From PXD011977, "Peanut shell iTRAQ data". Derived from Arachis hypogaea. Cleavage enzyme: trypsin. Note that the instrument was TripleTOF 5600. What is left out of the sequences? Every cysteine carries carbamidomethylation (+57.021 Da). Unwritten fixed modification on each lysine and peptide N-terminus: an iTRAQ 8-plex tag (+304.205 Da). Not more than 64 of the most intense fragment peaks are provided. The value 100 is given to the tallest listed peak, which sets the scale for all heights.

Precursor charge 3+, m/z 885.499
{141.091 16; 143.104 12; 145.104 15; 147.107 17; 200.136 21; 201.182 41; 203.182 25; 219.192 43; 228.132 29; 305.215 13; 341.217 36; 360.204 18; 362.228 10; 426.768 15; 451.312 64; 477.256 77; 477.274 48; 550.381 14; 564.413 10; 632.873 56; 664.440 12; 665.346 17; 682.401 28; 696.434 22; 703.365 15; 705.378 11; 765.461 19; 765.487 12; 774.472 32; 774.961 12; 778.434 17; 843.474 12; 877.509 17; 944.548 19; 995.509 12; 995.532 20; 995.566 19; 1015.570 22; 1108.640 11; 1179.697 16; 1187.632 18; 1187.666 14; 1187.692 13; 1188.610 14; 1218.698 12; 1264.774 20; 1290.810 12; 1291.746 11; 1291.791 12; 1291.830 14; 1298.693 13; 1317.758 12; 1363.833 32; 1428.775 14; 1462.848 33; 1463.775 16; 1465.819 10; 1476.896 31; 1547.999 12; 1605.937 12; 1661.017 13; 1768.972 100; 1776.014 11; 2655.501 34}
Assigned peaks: y1 +K (451.312) | y2 +V (550.381) | y4 +GG (664.440) | y5 +T (765.487) | y10 (1291.746) | b2²⁺ +KD (426.768) | b6²⁺ (632.873) | b7²⁺ +V (682.401) | b8 +I (1476.896) | b9²⁺ +A (774.472) | b10 +I (1661.017) | b9-H2O²⁺ (765.461) | b14-H2O²⁺ (1015.570) | cleaved tag (305.215)
Peptide candidates: {"KDSPLDVIAINDTGGVK": "99%"}
Formula: C96[13C]21H200N29[15N]3O36
Matched intensity: 24%
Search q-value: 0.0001
Measured neutral mass: 2653.475 Da